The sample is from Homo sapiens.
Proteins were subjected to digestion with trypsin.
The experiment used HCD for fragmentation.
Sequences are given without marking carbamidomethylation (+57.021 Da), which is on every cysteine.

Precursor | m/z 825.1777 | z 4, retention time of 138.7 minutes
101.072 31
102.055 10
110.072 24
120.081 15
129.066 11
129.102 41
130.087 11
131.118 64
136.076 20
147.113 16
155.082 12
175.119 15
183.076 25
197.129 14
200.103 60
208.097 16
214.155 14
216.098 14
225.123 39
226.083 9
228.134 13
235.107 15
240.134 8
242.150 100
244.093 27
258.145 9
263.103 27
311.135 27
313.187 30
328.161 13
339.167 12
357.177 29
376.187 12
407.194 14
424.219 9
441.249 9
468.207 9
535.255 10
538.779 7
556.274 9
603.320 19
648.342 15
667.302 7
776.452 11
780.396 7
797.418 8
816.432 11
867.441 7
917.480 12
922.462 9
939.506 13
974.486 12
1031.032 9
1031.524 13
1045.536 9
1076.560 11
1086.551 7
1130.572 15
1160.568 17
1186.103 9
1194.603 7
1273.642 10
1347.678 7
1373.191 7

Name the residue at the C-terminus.
Residue: lysine (K).

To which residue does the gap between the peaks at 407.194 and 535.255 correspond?
With a residue mass of 128.059, glutamine (Q) matches the gap of 128.061.

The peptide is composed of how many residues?
28 residues.

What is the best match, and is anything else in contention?
LQAQLNELQAQLSQKEQAAEHYKLQMEK
Chance of being right: 99%

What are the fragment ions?
y1 +K (147.113); y3 +ME (407.194); y4 +Q (535.255); y5 +L (648.342); y7 +YK (939.506); y8 +H (1076.560); y8++ (538.779); y11 +AAE (1347.678); y16++ (974.486); y17++ +L (1031.032); y19++ +AQ (1130.572); y20++ +Q (1194.603); b2 +LQ (242.150); b3 +A (313.187); b4 +Q (441.249); b7 +LNE (797.418); y1-H2O (129.102); y1-NH3 (130.087); y2-H2O (258.145); y7-NH3 (922.462); y18-NH3++ (1086.551); y20-NH3++ (1186.103); b2-NH3 (225.123); b4-NH3 (424.219); b7-NH3 (780.396); a2 (214.155); QA internal (200.103); SQ internal (216.098); NE-H2O internal (226.083); LN internal (228.134); NE internal (244.093); QAQ internal (328.161); LNE-H2O internal (339.167); LNE internal (357.177); Q immonium (101.072); E immonium (102.055); H immonium (110.072); Y immonium (136.076); y17++ isotope (1031.524)

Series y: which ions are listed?
y1, y3, y4, y5, y7, y8, y11, y16, y17, y19 and y20.

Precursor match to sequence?
Computed m/z 825.1779, giving -0.2 ppm error.

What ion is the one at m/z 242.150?
Identity of m/z 242.150: b2 - the first 2 residues (LQ), charge 1+.